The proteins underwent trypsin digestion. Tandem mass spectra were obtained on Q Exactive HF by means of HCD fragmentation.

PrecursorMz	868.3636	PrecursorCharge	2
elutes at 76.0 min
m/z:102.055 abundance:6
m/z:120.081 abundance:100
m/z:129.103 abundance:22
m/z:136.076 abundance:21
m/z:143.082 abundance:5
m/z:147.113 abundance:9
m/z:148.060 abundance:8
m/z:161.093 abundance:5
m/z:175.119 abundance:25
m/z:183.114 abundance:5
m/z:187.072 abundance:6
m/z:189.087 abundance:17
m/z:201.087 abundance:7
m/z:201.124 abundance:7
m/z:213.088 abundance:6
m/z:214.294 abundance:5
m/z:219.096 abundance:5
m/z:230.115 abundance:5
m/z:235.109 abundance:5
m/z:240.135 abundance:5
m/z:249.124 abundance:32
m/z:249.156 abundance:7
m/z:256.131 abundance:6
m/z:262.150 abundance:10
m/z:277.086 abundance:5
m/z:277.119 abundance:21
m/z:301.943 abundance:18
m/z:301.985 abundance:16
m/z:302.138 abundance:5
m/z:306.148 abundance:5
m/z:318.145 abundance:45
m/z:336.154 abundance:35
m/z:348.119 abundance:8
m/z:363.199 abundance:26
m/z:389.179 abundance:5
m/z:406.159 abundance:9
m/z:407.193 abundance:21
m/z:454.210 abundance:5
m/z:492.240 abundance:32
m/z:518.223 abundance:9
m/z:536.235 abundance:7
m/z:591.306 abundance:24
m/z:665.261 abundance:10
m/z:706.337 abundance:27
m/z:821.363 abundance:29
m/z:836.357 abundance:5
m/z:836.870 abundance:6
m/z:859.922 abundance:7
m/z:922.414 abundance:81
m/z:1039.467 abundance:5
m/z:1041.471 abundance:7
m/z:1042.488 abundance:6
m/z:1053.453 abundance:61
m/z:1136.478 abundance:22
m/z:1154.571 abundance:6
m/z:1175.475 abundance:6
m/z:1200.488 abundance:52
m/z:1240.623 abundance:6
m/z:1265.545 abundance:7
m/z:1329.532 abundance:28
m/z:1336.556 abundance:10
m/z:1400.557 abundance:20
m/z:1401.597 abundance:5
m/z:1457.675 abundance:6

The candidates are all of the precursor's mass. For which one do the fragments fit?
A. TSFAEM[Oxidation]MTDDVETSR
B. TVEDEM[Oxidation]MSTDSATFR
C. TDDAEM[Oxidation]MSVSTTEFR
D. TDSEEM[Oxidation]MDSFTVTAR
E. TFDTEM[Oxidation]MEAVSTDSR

Option A.

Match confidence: 98%
Explained peaks:
m/z 175.119: y1
m/z 262.150: y2
m/z 363.199: y3
m/z 492.240: y4
m/z 591.306: y5
m/z 706.337: y6
m/z 821.363: y7
m/z 922.414: y8
m/z 1053.453: y9
m/z 1200.488: y10
m/z 1329.532: y11
m/z 665.261: y11++
m/z 1400.557: y12
m/z 189.087: b2
m/z 336.154: b3
m/z 407.193: b4
m/z 536.235: b5
m/z 318.145: b3-H2O
m/z 389.179: b4-H2O
m/z 518.223: b5-H2O
m/z 161.093: a2
m/z 836.357: precursor-CH4SO++
m/z 201.087: internal AE
m/z 235.109: internal SF
m/z 277.086: internal EM[Oxidation]
m/z 306.148: internal SFA
m/z 348.119: internal AEM[Oxidation]
m/z 102.055: E immonium
m/z 120.081: F immonium